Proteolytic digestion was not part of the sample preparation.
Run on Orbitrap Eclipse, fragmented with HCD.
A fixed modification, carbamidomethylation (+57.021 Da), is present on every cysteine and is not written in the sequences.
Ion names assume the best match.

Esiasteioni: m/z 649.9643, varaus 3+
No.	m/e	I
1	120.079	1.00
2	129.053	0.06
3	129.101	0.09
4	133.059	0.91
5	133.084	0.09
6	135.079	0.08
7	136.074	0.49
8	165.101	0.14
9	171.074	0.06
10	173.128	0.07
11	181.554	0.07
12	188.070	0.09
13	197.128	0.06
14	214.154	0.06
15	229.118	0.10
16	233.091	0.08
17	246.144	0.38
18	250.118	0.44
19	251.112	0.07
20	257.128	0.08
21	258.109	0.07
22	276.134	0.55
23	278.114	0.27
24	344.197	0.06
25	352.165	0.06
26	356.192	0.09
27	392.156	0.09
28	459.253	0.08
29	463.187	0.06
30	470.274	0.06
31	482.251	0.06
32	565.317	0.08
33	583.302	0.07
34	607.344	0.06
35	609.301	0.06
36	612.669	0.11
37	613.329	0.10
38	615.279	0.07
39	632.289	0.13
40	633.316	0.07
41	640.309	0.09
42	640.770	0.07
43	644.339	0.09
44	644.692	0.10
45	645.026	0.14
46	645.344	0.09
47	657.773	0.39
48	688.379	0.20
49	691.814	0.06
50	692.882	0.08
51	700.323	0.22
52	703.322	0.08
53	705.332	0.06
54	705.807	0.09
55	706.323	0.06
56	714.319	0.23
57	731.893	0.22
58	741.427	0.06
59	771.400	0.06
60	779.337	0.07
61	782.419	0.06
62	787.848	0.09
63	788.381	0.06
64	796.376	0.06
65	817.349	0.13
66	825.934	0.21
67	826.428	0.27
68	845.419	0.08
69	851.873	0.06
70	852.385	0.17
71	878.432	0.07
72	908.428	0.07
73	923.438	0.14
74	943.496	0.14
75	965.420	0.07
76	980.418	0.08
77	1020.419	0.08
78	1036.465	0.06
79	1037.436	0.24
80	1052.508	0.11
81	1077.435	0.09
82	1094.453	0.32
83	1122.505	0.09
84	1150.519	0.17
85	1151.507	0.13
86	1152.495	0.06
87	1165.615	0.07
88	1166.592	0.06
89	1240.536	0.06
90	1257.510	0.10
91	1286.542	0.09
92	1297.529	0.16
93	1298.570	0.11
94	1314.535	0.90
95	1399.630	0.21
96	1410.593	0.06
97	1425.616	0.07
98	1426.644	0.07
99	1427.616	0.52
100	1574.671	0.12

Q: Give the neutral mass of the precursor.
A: Applying (m/z − 1.00728) × 3 yields 1946.871 Da.

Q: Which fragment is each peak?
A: 133.059 y1 +N, 246.144 y2 +I, 278.114 b2 +NY, 392.156 b3 +N, 463.187 b4 +A, 1094.453 b10, 1257.510 b11 +Y, 1314.535 b12 +G, 657.773 b12++, 1427.616 b13 +I, 714.319 b13++, 1574.671 b14 +F, 787.848 b14++, 851.873 b15++ +Q, 908.428 b16++ +I, 229.118 y2-NH3, 356.192 y3-H2O, 1052.508 y9-H2O, 706.323 y12-NH3++, 1077.435 b10-NH3, 1297.529 b12-NH3, 1410.593 b13-NH3, 705.807 b13-NH3++, 779.337 b14-NH3++, 250.118 a2, 1286.542 a12, 1399.630 a13, 276.134 internal FQ, 120.079 imm(F), 136.074 imm(Y)

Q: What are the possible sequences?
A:
- NYNAGDRSTDYGIFQIN (99%)

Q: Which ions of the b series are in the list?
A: b2, b3, b4, b10, b11, b12, b13, b14, b15 and b16.

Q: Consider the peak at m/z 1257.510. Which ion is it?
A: Ion b11 is the peak at m/z 1257.510: the first 11 residues (NYNAGDRSTDY), charge 1+.

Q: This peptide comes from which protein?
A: Lysozyme C (LYZ, P61626), residues 62 to 78.